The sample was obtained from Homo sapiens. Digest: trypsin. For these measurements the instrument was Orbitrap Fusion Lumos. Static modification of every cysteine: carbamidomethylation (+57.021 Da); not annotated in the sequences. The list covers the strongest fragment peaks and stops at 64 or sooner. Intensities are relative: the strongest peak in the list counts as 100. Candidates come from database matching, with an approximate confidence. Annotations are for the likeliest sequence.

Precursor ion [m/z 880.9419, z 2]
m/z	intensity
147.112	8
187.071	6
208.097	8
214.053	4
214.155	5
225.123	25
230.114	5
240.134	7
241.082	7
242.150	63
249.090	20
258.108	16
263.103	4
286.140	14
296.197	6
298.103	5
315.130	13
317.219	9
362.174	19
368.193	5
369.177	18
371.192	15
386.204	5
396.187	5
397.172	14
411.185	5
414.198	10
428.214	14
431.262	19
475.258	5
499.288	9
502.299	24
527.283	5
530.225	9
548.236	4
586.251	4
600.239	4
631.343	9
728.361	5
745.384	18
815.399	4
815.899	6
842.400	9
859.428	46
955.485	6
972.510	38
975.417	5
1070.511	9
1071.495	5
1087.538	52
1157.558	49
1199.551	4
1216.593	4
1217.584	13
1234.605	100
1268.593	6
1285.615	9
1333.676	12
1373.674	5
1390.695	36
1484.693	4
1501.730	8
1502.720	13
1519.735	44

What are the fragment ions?
y1 +K at 147.112 | y3 +GI at 317.219 | y4 +N at 431.262 | y5 +A at 502.299 | y6 +E at 631.343 | y7 +N at 745.384 | y8 +N at 859.428 | y9 +I at 972.510 | y10 +D at 1087.538 | y11 +F at 1234.605 | y12 +V at 1333.676 | y13 +G at 1390.695 | y14 +E at 1519.735 | b2 +IQ at 242.150 | b3 +E at 371.192 | b4 +G at 428.214 | b5 +V at 527.283 | y7-NH3 at 728.361 | y8-NH3 at 842.400 | y9-NH3 at 955.485 | y10-NH3 at 1070.511 | y11-H2O at 1216.593 | y11-NH3 at 1217.584 | y13-NH3 at 1373.674 | y14-H2O at 1501.730 | y14-NH3 at 1502.720 | y15-H2O^2 at 815.399 | b2-NH3 at 225.123 | b4-NH3 at 411.185 | a2 at 214.155 | a5 at 499.288 | EG internal at 187.071 | QE-CO internal at 230.114 | QE internal at 258.108 | FD internal at 263.103 | EGV internal at 286.140 | QEG internal at 315.130 | QEGV internal at 414.198 | VFDI internal at 475.258 | y15-H2O^2 M+1 at 815.899

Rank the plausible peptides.
  IQEGVFDINNEANGIK (99%)

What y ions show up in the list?
y1, y3, y4, y5, y6, y7, y8, y9, y10, y11, y12, y13 and y14.

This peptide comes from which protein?
Ras-related protein Rab-2A (RAB2A, P61019), residues 171 to 186.

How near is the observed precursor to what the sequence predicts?
The calculated m/z is 880.9443, so the error is -2.7 ppm.

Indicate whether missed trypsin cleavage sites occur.
No, none.